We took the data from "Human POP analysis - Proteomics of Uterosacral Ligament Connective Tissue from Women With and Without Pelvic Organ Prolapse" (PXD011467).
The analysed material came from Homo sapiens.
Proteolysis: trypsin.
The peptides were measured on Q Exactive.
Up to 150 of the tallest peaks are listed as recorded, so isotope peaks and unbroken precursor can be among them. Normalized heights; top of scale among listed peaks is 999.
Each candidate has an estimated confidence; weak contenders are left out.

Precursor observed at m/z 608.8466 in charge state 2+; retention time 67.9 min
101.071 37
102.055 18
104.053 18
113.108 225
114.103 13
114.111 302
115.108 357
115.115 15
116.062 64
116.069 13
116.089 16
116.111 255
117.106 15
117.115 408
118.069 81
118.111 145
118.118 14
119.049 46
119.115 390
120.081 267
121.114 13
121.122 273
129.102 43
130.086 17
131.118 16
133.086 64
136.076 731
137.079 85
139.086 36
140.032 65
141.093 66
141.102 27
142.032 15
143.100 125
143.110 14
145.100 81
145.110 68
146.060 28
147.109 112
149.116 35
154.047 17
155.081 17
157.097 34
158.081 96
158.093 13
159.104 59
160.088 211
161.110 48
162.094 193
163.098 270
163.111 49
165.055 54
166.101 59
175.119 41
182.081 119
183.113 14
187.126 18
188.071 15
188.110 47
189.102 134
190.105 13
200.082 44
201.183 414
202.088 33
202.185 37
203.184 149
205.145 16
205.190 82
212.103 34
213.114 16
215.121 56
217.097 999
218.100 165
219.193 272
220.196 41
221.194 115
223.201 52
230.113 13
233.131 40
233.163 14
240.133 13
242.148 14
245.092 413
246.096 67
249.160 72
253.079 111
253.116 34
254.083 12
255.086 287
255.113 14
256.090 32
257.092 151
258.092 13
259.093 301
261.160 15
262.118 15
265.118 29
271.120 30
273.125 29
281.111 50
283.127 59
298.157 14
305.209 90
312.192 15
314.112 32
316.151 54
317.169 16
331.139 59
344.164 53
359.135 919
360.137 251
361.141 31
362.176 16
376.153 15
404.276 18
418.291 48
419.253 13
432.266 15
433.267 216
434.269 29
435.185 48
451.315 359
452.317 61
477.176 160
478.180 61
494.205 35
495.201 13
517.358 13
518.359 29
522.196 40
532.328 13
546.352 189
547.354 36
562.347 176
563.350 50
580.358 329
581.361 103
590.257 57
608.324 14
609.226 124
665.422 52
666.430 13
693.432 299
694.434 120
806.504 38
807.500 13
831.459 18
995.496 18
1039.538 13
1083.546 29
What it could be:
#1 [+304.2054]-QLFLQTY [70%]
Peak identities: y1+ +Y at 182.081 | y2+ +T at 283.127 | b1+ +[+304.2054]-Q at 433.267 | b2+ +L at 546.352 | b4+ +FL at 806.504 | y2-H2O+ at 265.118 | a2+ at 518.359 | a3+ at 665.422 | immonium Q at 101.071 | immonium Y at 136.076 | whole tag at 305.209 | tag reporter at 113.108 | tag reporter at 114.103 | tag reporter at 114.111 | tag reporter at 115.108 | tag reporter at 115.115 | tag reporter at 116.111 | tag reporter at 117.106 | tag reporter at 117.115 | tag reporter at 118.111 | tag reporter at 118.118 | tag reporter at 119.115 | tag reporter at 121.114 | tag reporter at 121.122 | immonium Y isotope at 137.079 | b1+ isotope at 434.269 | b2+ isotope at 547.354 | a3+ isotope at 666.430 | b4+ isotope at 807.500